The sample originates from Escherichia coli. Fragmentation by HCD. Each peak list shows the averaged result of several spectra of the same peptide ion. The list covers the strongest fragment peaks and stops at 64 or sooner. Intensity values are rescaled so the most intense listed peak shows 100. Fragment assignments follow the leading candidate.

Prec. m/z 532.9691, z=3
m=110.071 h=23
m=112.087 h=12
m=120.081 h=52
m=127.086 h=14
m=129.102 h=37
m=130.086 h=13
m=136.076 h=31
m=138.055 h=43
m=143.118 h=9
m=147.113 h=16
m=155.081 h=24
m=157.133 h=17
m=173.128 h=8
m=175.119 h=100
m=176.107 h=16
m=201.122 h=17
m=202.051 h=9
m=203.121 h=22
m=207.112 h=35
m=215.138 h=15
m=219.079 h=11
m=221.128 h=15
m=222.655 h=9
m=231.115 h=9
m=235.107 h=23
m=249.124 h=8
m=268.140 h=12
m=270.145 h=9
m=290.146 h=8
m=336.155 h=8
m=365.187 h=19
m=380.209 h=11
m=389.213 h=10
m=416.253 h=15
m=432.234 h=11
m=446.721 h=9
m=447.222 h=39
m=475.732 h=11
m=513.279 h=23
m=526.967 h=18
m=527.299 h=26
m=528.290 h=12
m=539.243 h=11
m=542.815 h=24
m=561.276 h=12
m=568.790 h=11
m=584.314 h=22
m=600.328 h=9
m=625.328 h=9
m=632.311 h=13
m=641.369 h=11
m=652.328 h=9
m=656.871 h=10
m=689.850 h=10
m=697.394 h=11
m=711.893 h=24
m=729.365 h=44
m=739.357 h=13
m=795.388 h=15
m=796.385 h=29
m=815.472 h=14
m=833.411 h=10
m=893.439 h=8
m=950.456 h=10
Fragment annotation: y1 (175.119); y2 (290.146); y3 (389.213); y9^2+ (542.815); y10^2+ (600.328); y11^2+ (656.871); b4 (513.279); b5 (584.314); b6 (697.394); b12^2+ (711.893); y4-NH3 (528.290); y5-NH3 (641.369); b2-NH3 (268.140); precursor-H2O^3+ (526.967); precursor-NH3^3+ (527.299); immonium R-NH3 (112.087)
Proposed peptide: QRLDAINQLRVDR, 99%
Formula: C66H117N25O21
Calculated monoisotopic mass: 1595.8856 Da
Cleavages seen: 8 of 12
Protein's organism: Escherichia coli
Residues whose order the peaks leave open: Q1-R2, N7-R10